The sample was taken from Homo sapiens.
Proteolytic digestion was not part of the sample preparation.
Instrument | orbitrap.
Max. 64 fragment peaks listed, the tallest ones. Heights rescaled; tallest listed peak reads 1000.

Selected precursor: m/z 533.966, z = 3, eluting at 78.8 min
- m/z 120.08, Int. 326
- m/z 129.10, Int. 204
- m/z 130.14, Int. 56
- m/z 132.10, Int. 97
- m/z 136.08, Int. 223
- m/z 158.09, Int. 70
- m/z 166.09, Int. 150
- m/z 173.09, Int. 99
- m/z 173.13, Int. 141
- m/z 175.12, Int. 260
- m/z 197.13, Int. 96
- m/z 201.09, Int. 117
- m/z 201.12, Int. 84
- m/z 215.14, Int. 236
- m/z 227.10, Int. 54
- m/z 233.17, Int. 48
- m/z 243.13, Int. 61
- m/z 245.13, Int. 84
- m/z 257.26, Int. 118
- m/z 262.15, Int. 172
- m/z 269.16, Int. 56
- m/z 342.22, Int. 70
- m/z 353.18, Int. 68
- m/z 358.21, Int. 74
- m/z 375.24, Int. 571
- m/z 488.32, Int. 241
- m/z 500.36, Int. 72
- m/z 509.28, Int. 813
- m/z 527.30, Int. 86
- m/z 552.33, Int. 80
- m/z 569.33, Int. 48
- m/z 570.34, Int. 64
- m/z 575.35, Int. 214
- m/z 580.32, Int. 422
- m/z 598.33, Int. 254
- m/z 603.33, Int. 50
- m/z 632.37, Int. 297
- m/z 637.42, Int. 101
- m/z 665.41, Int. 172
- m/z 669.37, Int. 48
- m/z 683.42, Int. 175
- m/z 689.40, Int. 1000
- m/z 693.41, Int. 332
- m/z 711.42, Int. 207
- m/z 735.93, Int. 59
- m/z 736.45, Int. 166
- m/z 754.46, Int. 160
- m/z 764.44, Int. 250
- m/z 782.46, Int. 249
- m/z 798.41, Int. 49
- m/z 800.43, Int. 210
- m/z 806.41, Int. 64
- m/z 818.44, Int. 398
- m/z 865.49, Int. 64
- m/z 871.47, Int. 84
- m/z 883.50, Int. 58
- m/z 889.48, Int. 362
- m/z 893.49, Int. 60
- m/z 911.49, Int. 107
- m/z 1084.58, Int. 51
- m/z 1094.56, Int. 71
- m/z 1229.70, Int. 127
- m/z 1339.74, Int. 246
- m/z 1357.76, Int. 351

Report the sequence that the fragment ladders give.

In neutral form, the 3+ precursor at m/z 533.966 has a mass of 1598.876 Da.

Starting from water plus a proton (19.018), the y series reads from the C-terminus:
y1 175.12: +156.10 = R
y2 262.15: +87.03 = S
y3 375.24: +113.09 = L/I
y4 488.32: +113.08 = L/I
y5 575.35: +87.03 = S
y6 632.37: +57.02 = G
y7 689.40: +57.03 = G
y8 818.44: +129.04 = E
y9 889.48: +71.04 = A
y? 1229.70: +340.22 = a gap, not read here
y? 1357.76: +128.06 = Q
From the last y ion to the intact peptide (MH+): 242.12 = a gap consistent with E + L/I, or K + N

b-ion ladder, read starting at the N-terminus, from a single proton (1.007):
b2 243.13: +242.12 = a gap consistent with E + L/I, or K + N
b4 527.30: +284.17 = a gap consistent with Q + R
b5 598.33: +71.03 = A
b6 711.42: +113.09 = L/I
b7 782.46: +71.04 = A
b8 911.49: +129.03 = E

From b 527.30, y 1229.70 and the neutral mass: 156.11 = R

Partial sequence: [242.12]QRALAEGGSLLSR. L = Leu or Ile.

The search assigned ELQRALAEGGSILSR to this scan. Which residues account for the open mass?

Gap 242.12 -> EL (242.127)
The whole peptide comes to 1598.874 Da, against 1598.876 measured.

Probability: 99%
Ions assigned:
| m/z | ion |
|---|---|
| 158.09 | y1-NH3 |
| 173.09 | internal AE-CO |
| 173.13 | internal SI-CO |
| 175.12 | y1 |
| 201.09 | internal AE |
| 201.12 | internal SI |
| 215.14 | a2 |
| 243.13 | b2 |
| 245.13 | y2-NH3 |
| 262.15 | y2 |
| 353.18 | b3-H2O |
| 358.21 | y3-NH3 |
| 375.24 | y3 |
| 488.32 | y4 |
| 509.28 | b4-H2O |
| 527.30 | b4 |
| 570.34 | a5 |
| 575.35 | y5 |
| 580.32 | b5-H2O |
| 598.33 | b5 |
| 632.37 | y6 |
| 683.42 | a6 |
| 689.40 | y7 |
| 693.41 | b6-H2O |
| 711.42 | b6 |
| 735.93 | y14²⁺ |
| 754.46 | a7 |
| 764.44 | b7-H2O |
| 782.46 | b7 |
| 800.43 | y8-H2O |
| 818.44 | y8 |
| 871.47 | y9-H2O |
| 883.50 | a8 |
| 889.48 | y9 |
| 893.49 | b8-H2O |
| 911.49 | b8 |
| 1094.56 | b11-H2O |
| 1229.70 | y12 |
| 1339.74 | y13-H2O |
| 1357.76 | y13 |